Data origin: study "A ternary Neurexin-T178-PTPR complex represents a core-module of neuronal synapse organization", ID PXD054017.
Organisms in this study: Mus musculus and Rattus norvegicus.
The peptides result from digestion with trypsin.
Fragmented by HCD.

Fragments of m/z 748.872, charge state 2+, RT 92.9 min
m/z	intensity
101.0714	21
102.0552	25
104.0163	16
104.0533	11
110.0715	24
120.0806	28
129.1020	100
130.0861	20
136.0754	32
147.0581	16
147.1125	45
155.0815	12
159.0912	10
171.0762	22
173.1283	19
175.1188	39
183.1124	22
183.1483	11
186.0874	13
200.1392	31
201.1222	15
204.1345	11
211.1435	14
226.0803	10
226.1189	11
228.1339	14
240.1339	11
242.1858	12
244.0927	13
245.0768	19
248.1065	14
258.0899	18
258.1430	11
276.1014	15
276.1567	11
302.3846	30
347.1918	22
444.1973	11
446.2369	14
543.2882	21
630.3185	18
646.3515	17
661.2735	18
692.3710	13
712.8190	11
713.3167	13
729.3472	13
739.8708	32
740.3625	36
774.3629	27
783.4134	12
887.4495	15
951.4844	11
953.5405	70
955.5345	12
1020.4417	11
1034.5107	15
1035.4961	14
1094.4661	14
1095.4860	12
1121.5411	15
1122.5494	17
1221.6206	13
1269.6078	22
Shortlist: {"QVDELEHWIAEK": 0.99}
Calculated mass: 1495.7307 Da; Intensity explained: 37%; Cleavages seen: 6 of 11; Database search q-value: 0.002; Measured neutral mass: 1495.729 Da; Order not shown by the fragments: Q1-V2, D3-E6, W8-I9
Labelled peaks:
| m/z | ion |
|---|---|
| 101.0714 | a_1 |
| 102.0552 | immonium E |
| 110.0715 | immonium H |
| 129.1020 | y_1-H2O |
| 130.0861 | y_1-NH3 |
| 147.1125 | y_1 |
| 159.0912 | immonium W |
| 200.1392 | a_2 |
| 228.1339 | b_2 |
| 258.1430 | y_2-H2O |
| 276.1567 | y_2 |
| 347.1918 | y_3 |
| 646.3515 | y_5 |
| 739.8708 | precursor-H2O++ |
| 740.3625 | precursor-NH3++ |
| 783.4134 | y_6 |
| 1020.4417 | b_8-NH3 |
| 1269.6078 | y_10 |